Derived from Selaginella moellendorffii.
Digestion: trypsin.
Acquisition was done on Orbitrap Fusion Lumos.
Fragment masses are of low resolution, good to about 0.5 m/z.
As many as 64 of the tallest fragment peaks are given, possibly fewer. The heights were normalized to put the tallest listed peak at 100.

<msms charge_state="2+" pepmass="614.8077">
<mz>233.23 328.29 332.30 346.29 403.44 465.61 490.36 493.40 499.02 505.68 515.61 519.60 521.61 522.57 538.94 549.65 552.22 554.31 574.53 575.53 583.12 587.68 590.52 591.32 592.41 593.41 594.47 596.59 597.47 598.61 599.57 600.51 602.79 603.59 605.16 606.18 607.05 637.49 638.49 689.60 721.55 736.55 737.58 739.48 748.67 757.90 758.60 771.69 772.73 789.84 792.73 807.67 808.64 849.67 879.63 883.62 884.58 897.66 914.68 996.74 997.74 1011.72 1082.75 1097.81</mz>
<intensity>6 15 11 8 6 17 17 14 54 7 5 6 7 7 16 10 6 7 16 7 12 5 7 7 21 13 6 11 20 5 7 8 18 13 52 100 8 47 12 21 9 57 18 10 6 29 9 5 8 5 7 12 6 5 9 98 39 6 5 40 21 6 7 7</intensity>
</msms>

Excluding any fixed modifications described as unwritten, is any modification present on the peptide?
Yes. Modification entry: oxidation on M6.

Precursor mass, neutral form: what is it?
1227.601 Da, i.e. (m/z − 1.00728) × 2.

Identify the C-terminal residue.
Residue: lysine (K).

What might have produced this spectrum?
MTIFVM(ox)SANAK - 99%

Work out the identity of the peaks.
233.23: b2 | 328.29: b3-18 | 332.30: y3 | 346.29: b3 | 403.44: y4 | 490.36: y5 | 493.40: b4 | 499.02: y9(2+) | 549.65: y10(2+) | 574.53: b5-18 | 575.53: b5-18 iso1 | 592.41: b5 | 606.18: p-18(2+) | 637.49: y6 | 638.49: y6 iso1 | 721.55: b6-18 | 736.55: y7 | 737.58: y7 iso1 | 739.48: b6 | 879.63: b8-18 | 883.62: y8 | 884.58: y8 iso1 | 897.66: b8 | 996.74: y9 | 997.74: y9 iso1 | 1011.72: b9 | 1082.75: b10 | 1097.81: y10